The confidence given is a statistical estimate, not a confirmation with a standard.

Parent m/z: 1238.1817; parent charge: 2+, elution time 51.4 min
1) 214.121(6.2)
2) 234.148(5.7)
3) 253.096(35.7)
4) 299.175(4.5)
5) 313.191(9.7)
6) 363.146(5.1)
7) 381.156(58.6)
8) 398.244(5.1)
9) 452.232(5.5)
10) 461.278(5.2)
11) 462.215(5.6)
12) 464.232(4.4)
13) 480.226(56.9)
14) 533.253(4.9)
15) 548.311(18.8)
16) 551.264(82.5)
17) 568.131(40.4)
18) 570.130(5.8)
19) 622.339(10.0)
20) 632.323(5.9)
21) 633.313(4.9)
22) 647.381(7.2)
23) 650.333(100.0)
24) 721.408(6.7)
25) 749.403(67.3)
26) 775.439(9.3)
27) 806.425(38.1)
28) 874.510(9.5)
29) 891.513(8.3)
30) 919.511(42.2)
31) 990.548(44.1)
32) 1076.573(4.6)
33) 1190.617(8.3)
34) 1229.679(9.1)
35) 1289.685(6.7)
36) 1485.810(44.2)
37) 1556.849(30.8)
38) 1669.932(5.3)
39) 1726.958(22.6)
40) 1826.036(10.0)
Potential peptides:
- DHQVAVVGIAPVVNSDVQVSNISK	0.99
Elemental formula: C107H179N31O36; Calculated mass: 2474.3129 Da; Matched intensity: 93%; Bonds covered: 18 of 23; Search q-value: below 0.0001; Measured neutral mass: 2474.349 Da; Order taken from the database: D1-H2, P11-V12, S15-D16, N21-I22, S23-K24
Fragment ions:
1) 214.121(6.2) <VN internal>
2) 234.148(5.7) <y2>
3) 253.096(35.7) <b2>
4) 299.175(4.5) <QVA internal>
5) 313.191(9.7) <VVN internal>
6) 363.146(5.1) <b3-H2O>
7) 381.156(58.6) <b3>
8) 398.244(5.1) <QVAV internal>
9) 452.232(5.5) <a4>
10) 461.278(5.2) <y4>
11) 462.215(5.6) <b4-H2O>
12) 464.232(4.4) <n/a>
13) 480.226(56.9) <b4>
14) 533.253(4.9) <b5-H2O>
15) 548.311(18.8) <y5>
16) 551.264(82.5) <b5>
17) 568.131(40.4) <n/a>
18) 570.130(5.8) <n/a>
19) 622.339(10.0) <a6>
20) 632.323(5.9) <b6-H2O>
21) 633.313(4.9) <b6-NH3>
22) 647.381(7.2) <y6>
23) 650.333(100.0) <b6>
24) 721.408(6.7) <a7>
25) 749.403(67.3) <b7>
26) 775.439(9.3) <y7>
27) 806.425(38.1) <b8>
28) 874.510(9.5) <y8>
29) 891.513(8.3) <a9>
30) 919.511(42.2) <b9>
31) 990.548(44.1) <b10>
32) 1076.573(4.6) <y10>
33) 1190.617(8.3) <y11>
34) 1229.679(9.1) <n/a>
35) 1289.685(6.7) <y12>
36) 1485.810(44.2) <y14>
37) 1556.849(30.8) <y15>
38) 1669.932(5.3) <y16>
39) 1726.958(22.6) <y17>
40) 1826.036(10.0) <y18>

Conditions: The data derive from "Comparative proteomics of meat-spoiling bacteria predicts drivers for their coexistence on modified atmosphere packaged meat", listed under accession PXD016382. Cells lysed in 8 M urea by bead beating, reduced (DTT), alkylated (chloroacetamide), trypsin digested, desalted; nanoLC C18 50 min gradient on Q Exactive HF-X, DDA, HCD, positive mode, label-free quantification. Sample conditions: material: bacterial cells; medium: meat simulation medium; time: exponential growth phase. Peptides were generated by digestion with trypsin. The fragmentation method was HCD, and the measurements were made on Q Exactive HF-X.